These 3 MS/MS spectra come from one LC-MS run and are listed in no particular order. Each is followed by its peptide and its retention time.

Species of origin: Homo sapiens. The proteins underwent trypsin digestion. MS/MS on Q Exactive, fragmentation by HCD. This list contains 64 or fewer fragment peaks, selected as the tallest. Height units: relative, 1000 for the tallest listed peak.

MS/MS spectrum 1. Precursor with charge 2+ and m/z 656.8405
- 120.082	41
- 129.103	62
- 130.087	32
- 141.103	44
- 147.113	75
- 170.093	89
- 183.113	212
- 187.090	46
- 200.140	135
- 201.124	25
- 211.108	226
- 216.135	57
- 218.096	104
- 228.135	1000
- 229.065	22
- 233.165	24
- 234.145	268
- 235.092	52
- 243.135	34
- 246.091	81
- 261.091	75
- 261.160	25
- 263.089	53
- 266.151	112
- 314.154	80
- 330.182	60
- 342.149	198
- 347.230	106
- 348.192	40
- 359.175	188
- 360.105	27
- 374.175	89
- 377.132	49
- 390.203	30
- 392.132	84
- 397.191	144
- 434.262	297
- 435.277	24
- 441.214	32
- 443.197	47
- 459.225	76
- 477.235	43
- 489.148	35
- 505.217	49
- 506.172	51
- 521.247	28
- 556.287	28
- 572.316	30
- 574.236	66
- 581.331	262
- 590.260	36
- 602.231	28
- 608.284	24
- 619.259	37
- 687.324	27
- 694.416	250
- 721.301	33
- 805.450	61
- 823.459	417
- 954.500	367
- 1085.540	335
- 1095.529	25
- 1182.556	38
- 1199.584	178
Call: INMMELFSISK
Certainty: 99%
Peak labels: 120.08 = imm(F), 129.10 = y1-H2O, 130.09 = y1-NH3, 147.11 = y1, 183.11 = internal-SI-H2O, 200.14 = a2, 201.12 = internal-SI, 211.11 = b2-NH3, 216.14 = y2-H2O, 218.10 = internal-NM-CO, 228.14 = b2, 233.17 = internal-LF-CO, 234.15 = y2, 235.09 = internal-MM-CO, 243.14 = internal-EL, 246.09 = internal-NM, 261.09 = internal-ME, 261.16 = internal-LF, 263.09 = internal-MM, 330.18 = internal-LFS-H2O, 342.15 = b3-NH3, 347.23 = y3, 348.19 = internal-LFS, 359.18 = b3, 374.18 = internal-MEL, 377.13 = internal-NMM, 390.20 = internal-ELF, 392.13 = internal-MME, 434.26 = y4, 477.24 = internal-ELFS, 505.22 = internal-MMEL, 506.17 = internal-NMME, 521.25 = internal-MELF, 581.33 = y5, 602.23 = b5-NH3, 619.26 = b5, 694.42 = y6, 805.45 = y7-H2O, 823.46 = y7, 954.50 = y8, 1085.54 = y9, 1182.56 = y10-NH3, 1199.58 = y10
Eluted at 57.0 min

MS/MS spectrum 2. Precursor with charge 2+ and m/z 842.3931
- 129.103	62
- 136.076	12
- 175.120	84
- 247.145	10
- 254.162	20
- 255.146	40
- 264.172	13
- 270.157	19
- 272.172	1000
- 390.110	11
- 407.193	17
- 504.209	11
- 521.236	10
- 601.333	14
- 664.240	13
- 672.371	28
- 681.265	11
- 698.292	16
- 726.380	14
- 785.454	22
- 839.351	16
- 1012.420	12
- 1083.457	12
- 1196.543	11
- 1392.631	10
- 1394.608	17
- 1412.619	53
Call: KYDNC[Carbamidomethyl]W[Dioxidation]LALTDPR
Certainty: 90%
Peak labels: 136.08 = imm(Y), 175.12 = y1, 254.16 = y2-H2O, 255.15 = y2-NH3, 264.17 = a2, 272.17 = y2, 390.11 = internal-DNC[Carbamidomethyl], 407.19 = b3, 504.21 = b4-NH3, 521.24 = b4, 601.33 = y5, 664.24 = b5-NH3, 672.37 = y6, 681.27 = b5, 785.45 = y7, 1012.42 = b7, 1083.46 = b8, 1196.54 = b9, 1392.63 = y11, 1394.61 = b11-H2O, 1412.62 = b11
Eluted at 47.1 min

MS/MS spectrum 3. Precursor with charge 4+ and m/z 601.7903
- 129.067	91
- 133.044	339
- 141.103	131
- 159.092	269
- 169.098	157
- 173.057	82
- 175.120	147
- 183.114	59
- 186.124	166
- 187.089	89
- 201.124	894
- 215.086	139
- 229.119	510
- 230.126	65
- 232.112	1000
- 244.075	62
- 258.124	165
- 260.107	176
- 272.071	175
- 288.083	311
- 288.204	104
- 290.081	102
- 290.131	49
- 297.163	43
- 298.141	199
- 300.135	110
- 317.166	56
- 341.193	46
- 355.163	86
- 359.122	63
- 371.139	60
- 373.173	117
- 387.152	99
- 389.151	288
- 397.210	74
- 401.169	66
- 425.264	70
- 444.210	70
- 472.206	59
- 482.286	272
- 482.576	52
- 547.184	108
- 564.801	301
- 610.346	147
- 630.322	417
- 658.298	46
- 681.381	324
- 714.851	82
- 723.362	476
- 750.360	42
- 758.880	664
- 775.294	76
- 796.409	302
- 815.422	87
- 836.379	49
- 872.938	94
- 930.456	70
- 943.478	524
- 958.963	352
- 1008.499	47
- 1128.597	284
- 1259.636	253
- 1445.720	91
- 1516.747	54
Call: VEC[Carbamidomethyl]VGDDIAWMK[Carbamidomethyl]FDAQGHLR
Certainty: 90%
Peak labels: 133.04 = imm(C(cam)), 159.09 = imm(W), 173.06 = internal-GD, 175.12 = y1, 201.12 = a2, 229.12 = b2, 232.11 = internal-C[Carbamidomethyl]V-CO, 258.12 = internal-AW, 260.11 = internal-C[Carbamidomethyl]V, 272.07 = internal-EC[Carbamidomethyl]-H2O, 288.08 = internal-GDD, 288.20 = y2, 290.08 = internal-EC[Carbamidomethyl], 297.16 = y5-NH3 2+, 317.17 = internal-MK[Carbamidomethyl], 341.19 = y6 2+, 371.14 = b3-H2O, 387.15 = internal-VGDD, 389.15 = b3, 401.17 = internal-GDDI, 425.26 = y3, 482.29 = y4, 482.58 = y11 3+, 564.80 = y9 2+, 610.35 = y5, 630.32 = y10 2+, 681.38 = y6, 714.85 = y11-NH3 2+, 723.36 = y11 2+, 750.36 = y12-NH3 2+, 758.88 = y12 2+, 775.29 = b7, 796.41 = y7, 815.42 = y13 2+, 872.94 = y14 2+, 930.46 = y15 2+, 943.48 = y8, 958.96 = y16 2+, 1008.50 = y17 2+, 1128.60 = y9, 1259.64 = y10, 1445.72 = y11, 1516.75 = y12
Eluted at 50.8 min